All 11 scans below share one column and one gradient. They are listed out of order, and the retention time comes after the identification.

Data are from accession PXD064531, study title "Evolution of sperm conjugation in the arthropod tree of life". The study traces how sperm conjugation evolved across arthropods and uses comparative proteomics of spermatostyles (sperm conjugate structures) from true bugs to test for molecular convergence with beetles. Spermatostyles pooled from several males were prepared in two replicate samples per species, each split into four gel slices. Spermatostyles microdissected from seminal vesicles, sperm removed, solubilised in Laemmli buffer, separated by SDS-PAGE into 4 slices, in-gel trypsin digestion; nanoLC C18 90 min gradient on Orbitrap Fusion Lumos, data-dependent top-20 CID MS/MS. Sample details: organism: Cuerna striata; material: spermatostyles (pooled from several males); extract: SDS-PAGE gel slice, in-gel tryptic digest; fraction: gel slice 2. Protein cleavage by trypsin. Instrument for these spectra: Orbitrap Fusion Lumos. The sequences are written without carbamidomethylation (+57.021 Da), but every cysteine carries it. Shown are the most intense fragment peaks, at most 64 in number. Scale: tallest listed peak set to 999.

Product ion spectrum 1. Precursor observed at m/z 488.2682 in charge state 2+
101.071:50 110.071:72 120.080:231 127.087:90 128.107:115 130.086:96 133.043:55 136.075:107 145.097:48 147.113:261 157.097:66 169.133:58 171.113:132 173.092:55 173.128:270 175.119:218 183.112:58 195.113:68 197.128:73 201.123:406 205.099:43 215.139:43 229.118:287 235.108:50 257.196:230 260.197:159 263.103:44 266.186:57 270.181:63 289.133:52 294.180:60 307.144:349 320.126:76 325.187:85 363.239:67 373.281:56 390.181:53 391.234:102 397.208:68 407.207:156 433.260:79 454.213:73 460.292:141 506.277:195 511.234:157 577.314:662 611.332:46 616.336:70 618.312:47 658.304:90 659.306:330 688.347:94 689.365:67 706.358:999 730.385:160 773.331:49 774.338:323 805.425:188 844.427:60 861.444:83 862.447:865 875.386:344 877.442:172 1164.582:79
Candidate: LGVEAVTMR
Match confidence: 0.99
Peak annotations: 706.36 -> y6; 862.45 -> y8; 577.31 -> y5; 175.12 -> y1; 506.28 -> y4; 805.43 -> y7; 407.21 -> y3; 171.11 -> b2; 688.35 -> y6-H2O; 270.18 -> b3; 844.43 -> y8-H2O; 390.18 -> y3-NH3; 289.13 -> y2-NH3
Another precursor seems to contribute: VTDFGFCK (2+, m/z 487.23): 147.11 -> y1; 201.12 -> b2; 307.14 -> y2; 454.21 -> y3; 511.23 -> y4; 658.30 -> y5; 773.33 -> y6
tR = 59.3 min

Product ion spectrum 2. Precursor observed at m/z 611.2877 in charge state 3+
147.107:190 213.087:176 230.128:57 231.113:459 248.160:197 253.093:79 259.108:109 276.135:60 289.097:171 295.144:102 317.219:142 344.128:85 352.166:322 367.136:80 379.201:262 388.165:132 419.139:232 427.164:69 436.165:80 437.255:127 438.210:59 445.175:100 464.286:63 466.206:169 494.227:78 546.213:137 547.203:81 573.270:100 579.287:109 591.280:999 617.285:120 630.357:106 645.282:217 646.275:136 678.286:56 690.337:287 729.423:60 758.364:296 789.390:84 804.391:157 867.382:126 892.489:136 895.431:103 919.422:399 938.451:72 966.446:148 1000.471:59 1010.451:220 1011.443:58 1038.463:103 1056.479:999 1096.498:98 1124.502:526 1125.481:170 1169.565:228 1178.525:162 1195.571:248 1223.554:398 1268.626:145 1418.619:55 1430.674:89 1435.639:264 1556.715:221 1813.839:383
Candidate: QFCQVIHDNVPDMTK
Match confidence: 0.99
Peak annotations: 591.28 -> y5; 1056.48 -> y9; 1124.50 -> b9-H2O; 919.42 -> y8; 1223.55 -> b10-H2O; 758.36 -> b6-H2O; 1435.64 -> b12-H2O; 379.20 -> y3; 419.14 -> b3-NH3; 1169.57 -> y10; 1556.72 -> y13; 1010.45 -> b8-H2O; 645.28 -> b5-H2O; 248.16 -> y2; 213.09 -> int PD; 289.10 -> int CQ; 1125.48 -> b9-NH3; 466.21 -> int HDNV; 804.39 -> y7; 1268.63 -> y11; 546.21 -> b4-H2O; 388.17 -> int CQV; 259.11 -> b2-NH3; 1038.46 -> y9-H2O; 895.43 -> b7-H2O; 445.18 -> int PDMT; 573.27 -> y5-H2O; 344.13 -> int PDM; 547.20 -> b4-NH3; 436.17 -> b3; 367.14 -> int HDN; 253.09 -> int HD; 494.23 -> y4; 276.14 -> b2; 1011.44 -> b8-NH3
tR = 64.5 min

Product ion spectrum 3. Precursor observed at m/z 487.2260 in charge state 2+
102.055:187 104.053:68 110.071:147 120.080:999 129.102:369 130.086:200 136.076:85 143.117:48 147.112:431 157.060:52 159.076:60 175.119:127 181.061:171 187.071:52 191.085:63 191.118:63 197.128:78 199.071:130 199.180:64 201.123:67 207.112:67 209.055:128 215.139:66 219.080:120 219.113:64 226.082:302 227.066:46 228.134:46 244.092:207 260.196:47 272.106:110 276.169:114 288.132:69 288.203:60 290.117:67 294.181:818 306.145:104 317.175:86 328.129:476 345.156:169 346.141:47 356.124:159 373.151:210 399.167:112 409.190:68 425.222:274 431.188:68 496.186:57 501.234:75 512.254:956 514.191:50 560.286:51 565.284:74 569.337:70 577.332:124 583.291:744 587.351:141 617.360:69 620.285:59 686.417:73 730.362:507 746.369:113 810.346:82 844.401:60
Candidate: ENFASMFK
Match confidence: 0.99
Peak annotations: 120.08 -> F immonium; 512.25 -> y4; 294.18 -> y2; 583.29 -> y5; 730.36 -> y6; 147.11 -> y1; 129.10 -> y1-H2O; 226.08 -> b2-H2O; 425.22 -> y3; 373.15 -> b3-H2O; 244.09 -> b2; 130.09 -> y1-NH3; 102.06 -> a1; 219.08 -> int SM; 276.17 -> y2-H2O; 272.11 -> int ASM-H2O; 306.15 -> int FAS; 565.28 -> y5-H2O; 288.13 -> int FAS-H2O; 104.05 -> M immonium; 290.12 -> int ASM; 219.11 -> int FA; 191.12 -> int FA-CO; 191.09 -> int SM-CO; 159.08 -> int AS; 844.40 -> y7; 227.07 -> b2-NH3
tR = 72.3 min

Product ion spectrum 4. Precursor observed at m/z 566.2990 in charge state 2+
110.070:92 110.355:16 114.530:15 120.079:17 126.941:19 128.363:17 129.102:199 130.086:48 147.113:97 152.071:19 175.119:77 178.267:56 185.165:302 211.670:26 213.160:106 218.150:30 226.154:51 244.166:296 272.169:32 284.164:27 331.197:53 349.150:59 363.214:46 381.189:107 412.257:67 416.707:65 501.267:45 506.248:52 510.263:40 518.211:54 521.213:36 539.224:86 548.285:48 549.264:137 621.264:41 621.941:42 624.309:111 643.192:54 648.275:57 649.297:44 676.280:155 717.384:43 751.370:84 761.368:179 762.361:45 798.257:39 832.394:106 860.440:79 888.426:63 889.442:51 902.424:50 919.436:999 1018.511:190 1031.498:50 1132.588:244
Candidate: LVSAHNEHPK
Match confidence: 0.99
Peak annotations: 919.44 -> y8; 185.17 -> a2; 244.17 -> y2; 129.10 -> y1-H2O; 1018.51 -> y9; 761.37 -> y6; 624.31 -> y5; 381.19 -> y6²⁺; 213.16 -> b2; 147.11 -> y1; 110.07 -> H immonium; 751.37 -> b7; 860.44 -> a8; 416.71 -> y7²⁺; 888.43 -> b8; 518.21 -> int HNEH; 226.15 -> y2-H2O; 130.09 -> y1-NH3; 363.21 -> y3-H2O; 510.26 -> y4
tR = 20.1 min

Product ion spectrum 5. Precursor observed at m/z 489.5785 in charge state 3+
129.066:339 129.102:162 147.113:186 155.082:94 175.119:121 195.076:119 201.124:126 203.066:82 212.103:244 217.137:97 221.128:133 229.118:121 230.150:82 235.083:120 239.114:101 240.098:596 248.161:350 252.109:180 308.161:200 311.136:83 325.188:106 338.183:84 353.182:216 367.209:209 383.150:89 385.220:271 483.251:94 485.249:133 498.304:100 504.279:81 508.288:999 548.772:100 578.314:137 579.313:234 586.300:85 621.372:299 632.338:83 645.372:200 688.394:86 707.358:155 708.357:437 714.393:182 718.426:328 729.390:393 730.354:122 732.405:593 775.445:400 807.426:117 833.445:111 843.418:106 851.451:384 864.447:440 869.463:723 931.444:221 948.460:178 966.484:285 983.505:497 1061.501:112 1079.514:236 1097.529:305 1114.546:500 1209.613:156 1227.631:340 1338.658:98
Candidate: [Gln->pyro-Glu]-QQLMNHSFIHTK
Match confidence: 0.99
Peak annotations: 869.46 -> y7; 240.10 -> b2; 732.41 -> y6; 1114.55 -> y9; 983.51 -> y8; 851.45 -> y7-H2O; 248.16 -> y2; 1227.63 -> y10; 1097.53 -> y9-NH3; 966.48 -> y8-NH3; 385.22 -> y3; 212.10 -> a2; 353.18 -> b3; 367.21 -> y3-H2O; 645.37 -> y5; 147.11 -> y1; 714.39 -> y6-H2O; 252.11 -> int NH; 129.10 -> y1-H2O; 1209.61 -> y10-H2O; 485.25 -> int HSFI; 325.19 -> a3; 239.11 -> int HT; 498.30 -> y4; 548.77 -> y9-H2O²⁺; 1338.66 -> y11-NH3; 483.25 -> y8-H2O²⁺; 383.15 -> int MNH; 230.15 -> y2-H2O
Another precursor seems to contribute: SDGPIGLYR (2+, m/z 489.26): 175.12 -> y1; 203.07 -> b2; 338.18 -> y2; 508.29 -> y4; 621.37 -> y5; 718.43 -> y6; 775.45 -> y7
tR = 59.1 min

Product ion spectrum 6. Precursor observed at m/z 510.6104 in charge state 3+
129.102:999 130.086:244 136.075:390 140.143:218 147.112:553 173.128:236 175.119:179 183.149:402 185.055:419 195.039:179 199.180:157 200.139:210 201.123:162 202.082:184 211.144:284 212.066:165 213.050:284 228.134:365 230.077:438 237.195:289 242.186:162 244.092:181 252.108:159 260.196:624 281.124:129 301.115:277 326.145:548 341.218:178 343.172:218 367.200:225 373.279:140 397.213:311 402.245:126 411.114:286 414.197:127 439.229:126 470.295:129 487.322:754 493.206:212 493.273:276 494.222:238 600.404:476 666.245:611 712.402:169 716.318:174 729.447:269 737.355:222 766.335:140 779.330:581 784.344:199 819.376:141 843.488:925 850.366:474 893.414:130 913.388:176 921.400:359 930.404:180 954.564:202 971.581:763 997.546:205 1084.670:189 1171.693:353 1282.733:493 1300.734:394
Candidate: DNESLKNELNILK
Match confidence: 0.99
Peak annotations: 129.10 -> y1-H2O; 843.49 -> y7; 971.58 -> y8; 487.32 -> y4; 260.20 -> y2; 147.11 -> y1; 1282.73 -> y11-H2O; 600.40 -> y5; 230.08 -> b2; 1300.73 -> y11; 228.13 -> int LN; 1171.69 -> y10; 213.05 -> b2-NH3; 729.45 -> y6; 130.09 -> y1-NH3; 173.13 -> int SL-CO; 200.14 -> int LN-CO; 954.56 -> y8-NH3; 784.34 -> b7-NH3; 1084.67 -> y9; 202.08 -> a2; 244.09 -> int NE; 930.40 -> b8; 341.22 -> int LNI; 913.39 -> b8-NH3; 212.07 -> b2-H2O; 201.12 -> int SL; 242.19 -> y2-H2O; 373.28 -> y3; 470.30 -> y4-NH3
tR = 74.0 min

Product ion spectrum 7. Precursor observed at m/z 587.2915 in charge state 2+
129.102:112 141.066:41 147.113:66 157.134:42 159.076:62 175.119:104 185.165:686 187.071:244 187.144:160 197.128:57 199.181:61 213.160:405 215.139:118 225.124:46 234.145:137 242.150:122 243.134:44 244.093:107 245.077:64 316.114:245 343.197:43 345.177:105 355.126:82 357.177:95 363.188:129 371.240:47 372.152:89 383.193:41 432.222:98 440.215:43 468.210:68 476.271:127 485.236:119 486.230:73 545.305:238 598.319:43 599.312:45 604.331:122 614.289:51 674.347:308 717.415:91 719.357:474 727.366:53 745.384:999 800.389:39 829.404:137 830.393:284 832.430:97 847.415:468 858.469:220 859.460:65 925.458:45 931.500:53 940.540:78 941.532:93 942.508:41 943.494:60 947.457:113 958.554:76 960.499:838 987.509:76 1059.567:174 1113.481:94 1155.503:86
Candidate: ADEIAELQER
Match confidence: 0.99
Peak annotations: 745.38 -> y6; 674.35 -> y5; 316.11 -> b3; 187.07 -> b2; 545.31 -> y4; 858.47 -> y7; 175.12 -> y1; 432.22 -> y3; 987.51 -> y8; 159.08 -> a2; 727.37 -> y6-H2O
Another precursor seems to contribute: IVIQDQIESK (2+, m/z 586.83): 147.11 -> y1; 213.16 -> b2; 234.15 -> y2; 363.19 -> y3; 476.27 -> y4; 604.33 -> y5; 719.36 -> y6; 847.42 -> y7; 960.50 -> y8; 1059.57 -> y9
tR = 54.9 min

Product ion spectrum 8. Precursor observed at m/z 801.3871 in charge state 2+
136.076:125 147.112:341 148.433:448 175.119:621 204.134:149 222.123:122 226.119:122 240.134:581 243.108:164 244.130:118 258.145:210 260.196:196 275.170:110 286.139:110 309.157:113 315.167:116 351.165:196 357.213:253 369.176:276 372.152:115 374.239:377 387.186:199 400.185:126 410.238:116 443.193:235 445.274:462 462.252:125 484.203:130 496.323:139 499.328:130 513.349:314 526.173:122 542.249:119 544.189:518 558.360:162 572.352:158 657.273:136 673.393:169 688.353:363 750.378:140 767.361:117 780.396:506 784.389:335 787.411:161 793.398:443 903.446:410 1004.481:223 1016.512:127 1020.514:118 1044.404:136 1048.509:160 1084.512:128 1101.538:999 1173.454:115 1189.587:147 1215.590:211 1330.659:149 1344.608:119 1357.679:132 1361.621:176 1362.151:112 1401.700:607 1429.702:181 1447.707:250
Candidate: EKENPTDDDIANLK
Match confidence: 0.99
Peak annotations: 1101.54 -> y10; 240.13 -> b2-H2O; 544.19 -> int PTDDD; 445.27 -> y4; 903.45 -> y8; 374.24 -> y3; 147.11 -> y1; 369.18 -> b3-H2O; 357.21 -> y3-NH3; 1004.48 -> y9; 1215.59 -> y11; 258.15 -> b2; 387.19 -> b3; 260.20 -> y2; 673.39 -> y6; 558.36 -> y5; 657.27 -> int PTDDDI; 1044.40 -> b9; 484.20 -> b4-NH3; 1084.51 -> y10-NH3; 1344.61 -> y12
tR = 48.9 min

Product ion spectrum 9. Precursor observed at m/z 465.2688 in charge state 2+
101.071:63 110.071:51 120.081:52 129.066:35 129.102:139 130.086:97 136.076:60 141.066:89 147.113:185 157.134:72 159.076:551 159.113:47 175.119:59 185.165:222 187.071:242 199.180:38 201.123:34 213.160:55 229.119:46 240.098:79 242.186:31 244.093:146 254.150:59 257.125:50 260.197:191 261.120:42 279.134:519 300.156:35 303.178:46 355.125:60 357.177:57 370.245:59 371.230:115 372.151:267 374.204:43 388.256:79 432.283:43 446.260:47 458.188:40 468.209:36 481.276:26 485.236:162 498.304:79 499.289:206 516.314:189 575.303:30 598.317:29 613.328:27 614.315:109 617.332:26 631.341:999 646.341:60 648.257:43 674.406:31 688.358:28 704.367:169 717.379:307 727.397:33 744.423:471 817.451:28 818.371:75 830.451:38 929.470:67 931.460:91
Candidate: VIAAEGELK
Match confidence: 0.99
Peak annotations: 717.38 -> y7; 185.17 -> a2; 260.20 -> y2; 147.11 -> y1; 129.10 -> y1-H2O; 371.23 -> y3-H2O; 130.09 -> y1-NH3; 646.34 -> y6; 213.16 -> b2; 446.26 -> y4; 242.19 -> y2-H2O; 575.30 -> y5
Another precursor seems to contribute: DAIDQQLK (2+, m/z 465.75): 187.07 -> b2; 300.16 -> b3; 388.26 -> y3; 516.31 -> y4; 631.34 -> y5; 744.42 -> y6
tR = 44.5 min

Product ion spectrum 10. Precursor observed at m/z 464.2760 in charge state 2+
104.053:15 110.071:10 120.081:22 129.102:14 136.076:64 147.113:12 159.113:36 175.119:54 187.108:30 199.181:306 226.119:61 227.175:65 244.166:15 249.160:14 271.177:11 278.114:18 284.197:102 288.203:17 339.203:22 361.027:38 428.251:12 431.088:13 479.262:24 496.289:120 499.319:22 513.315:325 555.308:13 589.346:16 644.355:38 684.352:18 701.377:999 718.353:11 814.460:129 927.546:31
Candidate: LIGMPQIR
Match confidence: 0.99
Peak annotations: 701.38 -> y6; 513.32 -> y4; 199.18 -> a2; 814.46 -> y7; 496.29 -> y4-NH3; 284.20 -> b3; 227.18 -> b2; 226.12 -> int PQ; 175.12 -> y1; 644.36 -> y5; 927.55 -> prec; 339.20 -> int PQI; 684.35 -> y6-NH3; 288.20 -> y2; 104.05 -> M immonium; 271.18 -> y2-NH3
tR = 70.6 min

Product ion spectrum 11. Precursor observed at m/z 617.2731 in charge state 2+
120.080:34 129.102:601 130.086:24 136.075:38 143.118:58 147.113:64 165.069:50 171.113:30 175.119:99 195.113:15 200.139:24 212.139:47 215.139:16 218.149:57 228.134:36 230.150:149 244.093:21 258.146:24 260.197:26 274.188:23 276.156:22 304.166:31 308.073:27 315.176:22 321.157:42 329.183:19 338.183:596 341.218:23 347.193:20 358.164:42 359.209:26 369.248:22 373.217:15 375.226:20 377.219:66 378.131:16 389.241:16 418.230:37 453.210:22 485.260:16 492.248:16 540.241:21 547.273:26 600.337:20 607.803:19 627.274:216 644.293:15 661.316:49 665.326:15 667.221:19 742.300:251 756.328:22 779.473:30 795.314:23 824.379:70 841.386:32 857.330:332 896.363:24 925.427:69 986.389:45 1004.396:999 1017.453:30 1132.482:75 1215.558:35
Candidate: TKFDDSSDYR
Match confidence: 0.99
Peak annotations: 1004.40 -> y8; 338.18 -> y2; 857.33 -> y7; 742.30 -> y6; 627.27 -> y5; 230.15 -> b2; 175.12 -> y1; 1132.48 -> y9; 377.22 -> b3; 212.14 -> b2-H2O; 986.39 -> y8-H2O; 321.16 -> y2-NH3; 136.08 -> Y immonium; 120.08 -> F immonium; 359.21 -> b3-H2O; 896.36 -> b8; 453.21 -> y3; 540.24 -> y4; 492.25 -> b4; 378.13 -> int FDD
Another precursor seems to contribute: M[Oxidation]CTYNEAEAK (2+, m/z 616.75): 147.11 -> y1; 218.15 -> y2; 308.07 -> b2; 347.19 -> y3; 418.23 -> y4; 547.27 -> y5; 661.32 -> y6; 824.38 -> y7; 925.43 -> y8
tR = 34.4 min